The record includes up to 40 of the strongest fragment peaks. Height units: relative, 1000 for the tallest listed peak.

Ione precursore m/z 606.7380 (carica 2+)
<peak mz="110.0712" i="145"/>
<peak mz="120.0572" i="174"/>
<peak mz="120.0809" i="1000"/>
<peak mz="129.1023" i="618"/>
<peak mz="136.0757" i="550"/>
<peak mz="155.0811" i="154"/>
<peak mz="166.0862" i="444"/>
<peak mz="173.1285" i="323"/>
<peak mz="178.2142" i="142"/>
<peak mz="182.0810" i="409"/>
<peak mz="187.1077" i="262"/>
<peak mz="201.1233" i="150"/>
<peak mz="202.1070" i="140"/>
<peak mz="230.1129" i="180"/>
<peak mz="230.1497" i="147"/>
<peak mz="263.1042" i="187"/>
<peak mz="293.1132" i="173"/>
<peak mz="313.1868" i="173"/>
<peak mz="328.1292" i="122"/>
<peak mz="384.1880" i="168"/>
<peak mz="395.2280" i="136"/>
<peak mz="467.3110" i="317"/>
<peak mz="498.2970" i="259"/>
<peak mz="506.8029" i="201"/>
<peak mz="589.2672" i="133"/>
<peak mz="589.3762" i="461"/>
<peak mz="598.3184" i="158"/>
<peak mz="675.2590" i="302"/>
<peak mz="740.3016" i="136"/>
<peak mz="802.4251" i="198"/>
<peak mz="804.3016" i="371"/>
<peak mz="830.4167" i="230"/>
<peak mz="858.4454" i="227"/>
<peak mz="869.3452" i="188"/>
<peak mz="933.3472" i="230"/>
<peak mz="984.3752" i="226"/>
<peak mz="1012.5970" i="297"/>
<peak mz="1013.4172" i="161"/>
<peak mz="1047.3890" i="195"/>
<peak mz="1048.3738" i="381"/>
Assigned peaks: Imm-F = 120.0809; y1 = 166.0862; y2-NH3 = 263.1042; b5 = 675.2590; b6-CH4SO = 740.3016; b6 = 804.3016; b7-CH4SO = 869.3452; b7 = 933.3472; b8 = 1047.3890
Possible sequences:
* [Gln->pyro-Glu]-QMREM[Oxidation]EENF: 50%
* [Gln->pyro-Glu]-QM[Oxidation]REMEENF: 45%
Protein: Vimentin (VIM, P08670)
Species: Homo sapiens
Precursor neutral mass: 1211.461 Da

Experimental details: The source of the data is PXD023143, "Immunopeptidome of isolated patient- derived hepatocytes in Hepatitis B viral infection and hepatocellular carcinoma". The sample was sourced from Homo sapiens. Experimental condition: extract: HLA-I bound peptides (immunoprecipitation). Prep note: protease digestion skipped. MS instrument: Orbitrap Fusion Lumos | fragmentation: HCD.